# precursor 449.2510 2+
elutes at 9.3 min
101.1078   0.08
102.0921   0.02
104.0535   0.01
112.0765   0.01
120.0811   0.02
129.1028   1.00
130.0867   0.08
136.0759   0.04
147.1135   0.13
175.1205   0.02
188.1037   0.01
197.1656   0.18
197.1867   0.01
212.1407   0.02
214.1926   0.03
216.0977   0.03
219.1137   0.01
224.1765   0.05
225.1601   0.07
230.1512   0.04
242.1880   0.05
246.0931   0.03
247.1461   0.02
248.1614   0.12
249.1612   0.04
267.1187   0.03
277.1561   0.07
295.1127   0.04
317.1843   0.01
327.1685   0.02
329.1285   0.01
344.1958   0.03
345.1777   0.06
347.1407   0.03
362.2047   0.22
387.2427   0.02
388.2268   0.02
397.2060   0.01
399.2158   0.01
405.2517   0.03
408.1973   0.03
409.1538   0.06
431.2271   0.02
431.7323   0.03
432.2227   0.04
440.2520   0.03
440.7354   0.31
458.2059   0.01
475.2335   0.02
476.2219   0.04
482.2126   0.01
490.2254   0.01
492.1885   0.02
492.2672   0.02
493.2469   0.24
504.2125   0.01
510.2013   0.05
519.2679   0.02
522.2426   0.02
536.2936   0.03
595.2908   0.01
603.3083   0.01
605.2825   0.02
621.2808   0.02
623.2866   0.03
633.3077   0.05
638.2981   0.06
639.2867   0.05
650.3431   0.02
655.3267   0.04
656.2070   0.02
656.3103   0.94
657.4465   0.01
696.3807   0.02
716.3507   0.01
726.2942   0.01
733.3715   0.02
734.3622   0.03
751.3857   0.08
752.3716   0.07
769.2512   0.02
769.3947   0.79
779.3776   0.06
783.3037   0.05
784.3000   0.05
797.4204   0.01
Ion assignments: y1 147.1135, y2 248.1614, y3 362.2047, y4 493.2469, y5 656.3103, y6 769.3947, b2 242.1880, b3 405.2517, b4 536.2936, b6 751.3857, y1-H2O 129.1028, y1-NH3 130.0867, y2-H2O 230.1512, y3-H2O 344.1958, y3-NH3 345.1777, y4-H2O 475.2335, y4-NH3 476.2219, y5-H2O 638.2981, y5-NH3 639.2867, y6-NH3 752.3716, b2-H2O 224.1765, b2-NH3 225.1601, b3-H2O 387.2427, b3-NH3 388.2268, b4-NH3 519.2679, b5-NH3 633.3077, b6-H2O 733.3715, b6-NH3 734.3622, a1 101.1078, a2 214.1926, p-NH3²⁺ 440.7354, internal-NT-CO 188.1037, internal-NT 216.0977, internal-MN 246.0931, internal-LY-CO 249.1612, internal-YM-CO 267.1187, internal-LY 277.1561, internal-YM 295.1127, internal-MNT-H2O 329.1285, internal-MNT 347.1407, internal-LYM 408.1973, internal-YMN 409.1538, internal-YMNT 510.2013, internal-LYMN 522.2426, M immonium 104.0535, Y immonium 136.0759
Sequence: KLYMNTK, probability 0.99
Modifications: none | Monoisotopic mass: 896.4790 Da | Precursor error: +9.4 ppm | Cleavages seen: 6 of 6 | Protein match: Phosphate-binding protein (DVU_2667, Q728D6) | Position in protein: 253-259 | Species: Nitratidesulfovibrio vulgaris | Measured neutral mass: 896.487 Da | Residues the ladder does not order: none

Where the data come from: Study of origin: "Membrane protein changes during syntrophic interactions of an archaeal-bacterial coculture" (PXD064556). Species in the dataset: Nitratidesulfovibrio vulgaris str. Hildenborough and Methanococcus maripaludis S2. The sample: material: whole cells; medium: CCMA medium, anaerobic, 37 °C; time: stationary phase. Digestion protease: trypsin. Fragment spectra were generated by HCD and measured on Orbitrap Exploris 480.